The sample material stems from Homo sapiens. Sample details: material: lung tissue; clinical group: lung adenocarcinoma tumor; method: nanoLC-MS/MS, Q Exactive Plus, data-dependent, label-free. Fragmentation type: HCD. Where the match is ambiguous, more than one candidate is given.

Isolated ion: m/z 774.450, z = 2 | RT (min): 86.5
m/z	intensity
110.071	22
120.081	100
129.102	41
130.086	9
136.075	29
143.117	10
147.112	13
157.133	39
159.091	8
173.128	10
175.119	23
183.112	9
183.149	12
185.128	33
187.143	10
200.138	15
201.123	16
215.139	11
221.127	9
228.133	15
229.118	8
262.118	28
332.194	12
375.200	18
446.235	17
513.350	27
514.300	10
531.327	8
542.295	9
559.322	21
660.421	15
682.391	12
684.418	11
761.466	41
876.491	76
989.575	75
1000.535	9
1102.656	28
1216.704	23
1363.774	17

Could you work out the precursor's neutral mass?
Computed: 1546.885 Da. Method: (m/z − 1.00728) × 2.

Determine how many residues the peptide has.
13 residues.

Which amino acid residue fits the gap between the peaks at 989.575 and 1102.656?
Observed difference: 113.081. Matching residue: leucine or isoleucine (L/I). Residue mass: 113.084.

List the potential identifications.
ALFNLIDTFPLRK (confidence 0.99)

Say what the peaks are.
mz,ion
147.112,y1
513.350,y4
660.421,y5
761.466,y6
876.491,y7
989.575,y8
1102.656,y9
1216.704,y10
1363.774,y11
682.391,y11++
185.128,b2
332.194,b3
446.235,b4
559.322,b5
129.102,y1-H2O
130.086,y1-NH3
542.295,b5-NH3
157.133,a2
531.327,a5
200.138,int NL-CO
201.123,int ID-CO
228.133,int NL
229.118,int ID
262.118,int FN
375.200,int LFN
120.081,imm(F)

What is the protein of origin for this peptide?
Sushi repeat-containing protein SRPX (SRPX, P78539), residues 437 to 449.